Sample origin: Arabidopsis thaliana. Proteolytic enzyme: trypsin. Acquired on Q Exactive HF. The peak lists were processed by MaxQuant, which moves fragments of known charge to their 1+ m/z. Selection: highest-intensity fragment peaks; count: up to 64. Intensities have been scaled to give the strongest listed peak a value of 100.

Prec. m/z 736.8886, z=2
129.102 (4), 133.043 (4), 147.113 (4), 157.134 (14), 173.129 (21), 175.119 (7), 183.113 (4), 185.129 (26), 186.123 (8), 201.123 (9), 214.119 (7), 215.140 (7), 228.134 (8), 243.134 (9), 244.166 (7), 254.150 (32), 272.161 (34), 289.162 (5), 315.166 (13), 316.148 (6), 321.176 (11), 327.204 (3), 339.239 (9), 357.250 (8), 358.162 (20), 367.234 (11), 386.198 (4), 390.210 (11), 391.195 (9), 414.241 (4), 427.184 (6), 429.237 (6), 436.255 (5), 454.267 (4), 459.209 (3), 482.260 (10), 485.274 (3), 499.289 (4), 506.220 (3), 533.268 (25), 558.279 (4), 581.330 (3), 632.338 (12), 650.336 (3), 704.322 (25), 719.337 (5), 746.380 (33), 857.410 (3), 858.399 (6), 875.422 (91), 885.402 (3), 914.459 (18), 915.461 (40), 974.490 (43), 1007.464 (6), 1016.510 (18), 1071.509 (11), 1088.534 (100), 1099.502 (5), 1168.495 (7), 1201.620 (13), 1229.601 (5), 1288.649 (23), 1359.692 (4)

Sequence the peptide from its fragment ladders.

Converting the precursor at m/z 736.8886 (2+) to neutral mass gives 1471.763 Da.

y ladder from the C-terminus, baseline water + proton = 19.018:
y1 175.119: +156.101 = R
y2 289.162: +114.043 = N
y3 390.210: +101.048 = T
y4 533.268: +143.058 = E(+14.02)
y5 632.338: +99.070 = V
y6 746.380: +114.042 = N
y7 875.422: +129.042 = E
y8 974.490: +99.068 = V
y9 1088.534: +114.044 = N
y10 1201.620: +113.086 = L/I
y11 1288.649: +87.029 = S
y12 1359.692: +71.043 = A
Spacing between the final y ion and MH+: 113.08 = L/I

b fragments, read from the N-terminus, starting with one proton (1.007):
b2 185.129: +184.122 = a gap (could be A + L/I, in either order)
b3 272.161: +87.032 = S
b5 499.289: +227.128 = a gap (could be A + R, or L/I + N, or Q + V, in either order)

The matched peptide is LASINVENVE[Methyl]TNR, calculated mass 1471.763 Da. Telling L from I takes more than these masses.

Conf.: fairly high, 90%
Ion assignments: 157.134 a2, 173.129 int(SI-CO), 175.119 y1, 183.113 int(SI-H2O), 185.129 b2, 186.123 int(NV-CO), 201.123 int(SI), 214.119 int(NV), 215.140 int(VE[Methyl]-CO), 228.134 int(IN), 243.134 int(VE[Methyl]), 244.166 a3, 254.150 b3-H2O, 272.161 b3, 289.162 y2, 315.166 int(SIN), 327.204 int(INV), 367.234 b4-H2O, 390.210 y3, 482.260 b5-NH3, 499.289 b5, 533.268 y4, 581.330 b6-NH3, 632.338 y5, 746.380 y6, 857.410 y7-H2O, 858.399 y7-NH3, 875.422 y7, 974.490 y8, 1071.509 y9-NH3, 1088.534 y9, 1201.620 y10, 1288.649 y11, 1359.692 y12